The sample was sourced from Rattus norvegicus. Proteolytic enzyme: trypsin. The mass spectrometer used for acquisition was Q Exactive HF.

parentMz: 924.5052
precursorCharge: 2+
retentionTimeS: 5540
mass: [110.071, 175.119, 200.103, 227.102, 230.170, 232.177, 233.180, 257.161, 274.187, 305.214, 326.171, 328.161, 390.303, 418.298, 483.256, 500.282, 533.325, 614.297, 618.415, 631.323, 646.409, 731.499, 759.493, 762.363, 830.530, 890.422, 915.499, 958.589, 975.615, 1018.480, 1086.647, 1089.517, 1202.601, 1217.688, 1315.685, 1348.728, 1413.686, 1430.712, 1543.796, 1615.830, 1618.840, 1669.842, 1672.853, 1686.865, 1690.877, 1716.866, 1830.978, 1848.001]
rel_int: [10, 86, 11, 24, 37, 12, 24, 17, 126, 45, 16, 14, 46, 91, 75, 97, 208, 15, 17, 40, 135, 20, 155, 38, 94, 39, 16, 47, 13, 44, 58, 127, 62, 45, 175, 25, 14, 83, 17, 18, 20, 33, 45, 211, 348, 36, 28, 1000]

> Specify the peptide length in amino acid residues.
It has 13 residues.

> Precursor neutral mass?
Take the m/z, subtract 1.00728, multiply what remains by 2, and you get 1846.996 Da.

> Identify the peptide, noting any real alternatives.
(tmtpro)-LDLIAQQMMPEVR
How sure: firm, 99%

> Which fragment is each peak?
p+ (1848.00), b2+ (533.33), y11+ (1315.69), b4+ (759.49), b3+ (646.41), y9+ (1089.52), y2+ (274.19), y4+ (500.28), b5+ (830.53), b1+ (418.30), y1+ (175.12), y12+ (1430.71), y4-NH3+ (483.26), y10+ (1202.60), b7+ (1086.65), b6+ (958.59), a1+ (390.30), tag ion (305.21), b8+ (1217.69), y8+ (1018.48), y5+ (631.32), y7+ (890.42), y6+ (762.36), b9+ (1348.73), PE internal (227.10), a4+ (731.50), y2-NH3+ (257.16), a3+ (618.42), p-H2O++ (915.50), PEV internal (326.17), y5-NH3+ (614.30), y12-NH3+ (1413.69), AQQ internal (328.16), AQ internal (200.10)

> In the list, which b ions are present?
b1, b2, b3, b4, b5, b6, b7, b8 and b9.

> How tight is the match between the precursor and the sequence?
m/z (calc) = 924.5058; error = -0.6 ppm.

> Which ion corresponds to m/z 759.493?
Identity of m/z 759.493: b4+ - the first 4 residues (LDLI), charge 1+.

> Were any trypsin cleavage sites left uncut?
No.